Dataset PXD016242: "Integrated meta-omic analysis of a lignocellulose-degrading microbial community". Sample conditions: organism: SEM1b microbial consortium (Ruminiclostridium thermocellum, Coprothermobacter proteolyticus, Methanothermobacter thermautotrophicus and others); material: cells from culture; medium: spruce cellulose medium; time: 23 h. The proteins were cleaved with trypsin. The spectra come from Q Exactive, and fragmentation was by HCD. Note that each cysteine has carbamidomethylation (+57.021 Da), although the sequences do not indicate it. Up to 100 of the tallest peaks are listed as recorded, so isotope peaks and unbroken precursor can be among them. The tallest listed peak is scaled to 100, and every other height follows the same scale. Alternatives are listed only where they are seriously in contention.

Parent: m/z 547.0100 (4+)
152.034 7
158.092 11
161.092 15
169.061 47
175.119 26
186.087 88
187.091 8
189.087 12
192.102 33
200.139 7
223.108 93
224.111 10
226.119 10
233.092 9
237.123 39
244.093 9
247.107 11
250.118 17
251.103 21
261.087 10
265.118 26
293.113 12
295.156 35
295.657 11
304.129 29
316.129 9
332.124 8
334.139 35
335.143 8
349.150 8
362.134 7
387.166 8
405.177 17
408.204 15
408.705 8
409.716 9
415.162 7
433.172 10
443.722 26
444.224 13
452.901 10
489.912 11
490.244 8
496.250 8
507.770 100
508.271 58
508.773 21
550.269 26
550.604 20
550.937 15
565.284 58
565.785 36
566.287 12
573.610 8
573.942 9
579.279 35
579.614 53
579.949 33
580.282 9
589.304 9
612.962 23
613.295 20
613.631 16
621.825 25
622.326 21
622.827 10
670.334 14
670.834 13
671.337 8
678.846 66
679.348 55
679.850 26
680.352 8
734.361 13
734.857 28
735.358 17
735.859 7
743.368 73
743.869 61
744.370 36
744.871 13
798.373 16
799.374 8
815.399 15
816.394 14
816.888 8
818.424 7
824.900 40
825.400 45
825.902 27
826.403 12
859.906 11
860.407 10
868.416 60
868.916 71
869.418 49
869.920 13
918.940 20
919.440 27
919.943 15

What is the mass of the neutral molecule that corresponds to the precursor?
Subtract 1.00728 from the m/z and multiply the result by 4: 2184.011 Da.

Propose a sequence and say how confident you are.
ANYTSYENIDKAPEERER (prob. 0.99)

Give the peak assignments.
a2 158.092 | int(TS-CO) 161.092 | b2-NH3 169.061 | y1 175.119 | b2 186.087 | b2 isotope 187.091 | int(TS) 189.087 | int(KA) 200.139 | int(SY-CO) 223.108 | int(SY-CO) isotope 224.111 | int(SY-H2O) 233.092 | int(YT-CO) 237.123 | int(EN) 244.093 | int(YT-H2O) 247.107 | int(SY) 251.103 | int(YT) 265.118 | int(YE) 293.113 | y4++ 295.156 | y4++ isotope 295.657 | b3-NH3 332.124 | b3 349.150 | y6++ 408.204 | y6++ isotope 408.705 | b4-NH3 433.172 | y7++ 443.722 | y7++ isotope 444.224 | y11+++ 452.901 | y8++ 507.770 | y8++ isotope 508.271 | y8++ 2nd isotope 508.773 | y13+++ 550.269 | y13+++ isotope 550.604 | y13+++ 2nd isotope 550.937 | y9++ 565.284 | y9++ isotope 565.785 | y9++ 2nd isotope 566.287 | y14+++ 579.279 | y14+++ isotope 579.614 | y14+++ 2nd isotope 579.949 | y14+++ 3rd isotope 580.282 | y4 589.304 | y15+++ 612.962 | y15+++ isotope 613.295 | y15+++ 2nd isotope 613.631 | y10++ 621.825 | y10++ isotope 622.326 | y10++ 2nd isotope 622.827 | y11-NH3++ 670.334 | y11-NH3++ isotope 670.834 | y11-NH3++ 2nd isotope 671.337 | y11++ 678.846 | y11++ isotope 679.348 | y11++ 2nd isotope 679.850 | y11++ 3rd isotope 680.352 | y12-H2O++ 734.361 | y12-NH3++ 734.857 | y12-NH3++ isotope 735.358 | y12-NH3++ 2nd isotope 735.859 | y12++ 743.368 | y12++ isotope 743.869 | y12++ 2nd isotope 744.370 | y12++ 3rd isotope 744.871 | y6-NH3 798.373 | y6-NH3 isotope 799.374 | y6 815.399 | y13++ 824.900 | y13++ isotope 825.400 | y13++ 2nd isotope 825.902 | y13++ 3rd isotope 826.403 | y14-NH3++ 859.906 | y14-NH3++ isotope 860.407 | y14++ 868.416 | y14++ isotope 868.916 | y14++ 2nd isotope 869.418 | y14++ 3rd isotope 869.920 | y15++ 918.940 | y15++ isotope 919.440 | y15++ 2nd isotope 919.943

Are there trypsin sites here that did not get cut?
Missed after K11 and R16; count 2.

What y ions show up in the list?
y1, y4, y6, y7, y8, y9, y10, y11, y12, y13, y14 and y15.